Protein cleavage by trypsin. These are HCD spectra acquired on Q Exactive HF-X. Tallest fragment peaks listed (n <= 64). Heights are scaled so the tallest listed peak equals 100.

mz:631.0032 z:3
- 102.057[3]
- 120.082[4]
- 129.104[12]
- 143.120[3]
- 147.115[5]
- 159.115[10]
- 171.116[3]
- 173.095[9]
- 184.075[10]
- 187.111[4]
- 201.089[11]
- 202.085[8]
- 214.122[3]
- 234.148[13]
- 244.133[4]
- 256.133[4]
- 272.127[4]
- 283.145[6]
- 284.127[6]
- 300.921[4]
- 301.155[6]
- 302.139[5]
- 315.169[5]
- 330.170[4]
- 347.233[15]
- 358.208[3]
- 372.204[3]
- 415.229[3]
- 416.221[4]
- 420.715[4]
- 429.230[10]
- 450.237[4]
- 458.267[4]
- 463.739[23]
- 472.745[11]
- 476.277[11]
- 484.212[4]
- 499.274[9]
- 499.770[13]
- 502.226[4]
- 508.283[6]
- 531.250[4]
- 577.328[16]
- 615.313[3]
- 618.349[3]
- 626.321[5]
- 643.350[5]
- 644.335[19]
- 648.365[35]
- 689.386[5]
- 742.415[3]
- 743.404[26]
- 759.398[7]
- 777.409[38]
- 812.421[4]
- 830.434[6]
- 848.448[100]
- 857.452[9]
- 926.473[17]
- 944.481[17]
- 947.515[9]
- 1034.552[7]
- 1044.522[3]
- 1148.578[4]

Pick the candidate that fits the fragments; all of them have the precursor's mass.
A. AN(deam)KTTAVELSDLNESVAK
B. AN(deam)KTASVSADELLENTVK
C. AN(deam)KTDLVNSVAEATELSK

Candidate C, AN(deam)KTDLVNSVAEATELSK. Matched b and y ions stand at 4 for A, 5 for B and 20 for C.

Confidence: 95%
Matched peaks: 102.057 Imm-E, 129.104 y1-H2O, 143.120 int VA-CO, 147.115 y1, 159.115 int SV-CO, 171.116 int VA, 173.095 int AT, 184.075 int NS-H2O, 187.111 int SV, 201.089 int AE, 202.085 int NS, 214.122 int VN, 234.148 y2, 244.133 int N(deam)K, 272.127 int AEA, 283.145 int VNS-H2O, 284.127 int EAT-H2O, 301.155 int VNS, 302.139 int EAT, 315.169 b3, 330.170 int TDL, 347.233 y3, 372.204 b7++, 416.221 b4, 420.715 b8-NH3++, 429.230 b8++, 458.267 y4-H2O, 463.739 b9-H2O++, 472.745 b9++, 476.277 y4, 531.250 b5, 577.328 y5, 626.321 b6-H2O, 644.335 b6, 648.365 y6, 743.404 b7, 759.398 y7-H2O, 777.409 y7, 830.434 y8-H2O, 848.448 y8, 857.452 b8, 926.473 b9-H2O, 944.481 b9, 947.515 y9, 1034.552 y10